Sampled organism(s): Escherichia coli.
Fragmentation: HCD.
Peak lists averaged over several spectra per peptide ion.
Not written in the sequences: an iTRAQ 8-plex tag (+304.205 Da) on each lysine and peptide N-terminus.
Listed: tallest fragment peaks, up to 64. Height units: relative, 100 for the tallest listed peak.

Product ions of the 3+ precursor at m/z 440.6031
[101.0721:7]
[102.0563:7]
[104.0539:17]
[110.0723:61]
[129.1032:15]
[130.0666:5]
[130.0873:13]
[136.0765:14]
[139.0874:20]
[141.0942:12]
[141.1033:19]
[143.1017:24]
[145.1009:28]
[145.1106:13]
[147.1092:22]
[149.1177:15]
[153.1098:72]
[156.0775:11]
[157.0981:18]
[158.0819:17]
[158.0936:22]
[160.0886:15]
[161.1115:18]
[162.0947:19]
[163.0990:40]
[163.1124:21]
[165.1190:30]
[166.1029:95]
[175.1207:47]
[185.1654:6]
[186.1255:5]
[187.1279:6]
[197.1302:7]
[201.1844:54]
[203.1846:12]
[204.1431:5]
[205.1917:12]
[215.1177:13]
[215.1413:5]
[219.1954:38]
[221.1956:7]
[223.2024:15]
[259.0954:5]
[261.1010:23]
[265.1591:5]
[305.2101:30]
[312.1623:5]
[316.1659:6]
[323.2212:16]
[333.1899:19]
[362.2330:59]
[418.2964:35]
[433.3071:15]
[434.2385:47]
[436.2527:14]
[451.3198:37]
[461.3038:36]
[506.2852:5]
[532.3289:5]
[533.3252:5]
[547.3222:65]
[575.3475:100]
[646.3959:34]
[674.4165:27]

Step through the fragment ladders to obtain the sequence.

The neutral mass of the precursor (m/z 440.6031, 3+) is 1318.787 Da.

y series | from C-terminus | start H2O + H+ (19.018):
y1 175.1207: +156.1029 = R
y3 333.1899: +158.0692 = possibly A + S, or G + T (order not shown)
y4 434.2385: +101.0486 = T
y5 547.3222: +113.0837 = L/I
y6 646.3959: +99.0737 = V
Last y -> MH+ (whole peptide): 673.40 = an unresolved gap

Stepping through the b ions from the N-terminus, beginning from a proton (1.007):
b1 362.2330: +361.2257 = G with the terminal +304.21
b2 461.3038: +99.0708 = V
b3 575.3475: +114.0437 = N
b4 674.4165: +99.0690 = V

Together the steps give GVNVVLT<gap 158.0692>R, with each open stretch written as its mass. Read L as L or I.

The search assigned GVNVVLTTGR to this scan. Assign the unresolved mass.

TG weighs 158.069, for the gap of 158.0692.
The whole peptide comes to 1318.788 Da, against 1318.787 measured.

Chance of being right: 0.99
Annotated peaks: 158.09 y1-NH3 | 175.12 y1 | 215.12 y2-NH3 | 265.16 y5-H2O 2+ | 305.21 cleaved tag | 316.17 y3-NH3 | 333.19 y3 | 362.23 b1 | 433.31 a2 | 434.24 y4 | 461.30 b2 | 547.32 y5 | 575.35 b3 | 646.40 y6 | 674.42 b4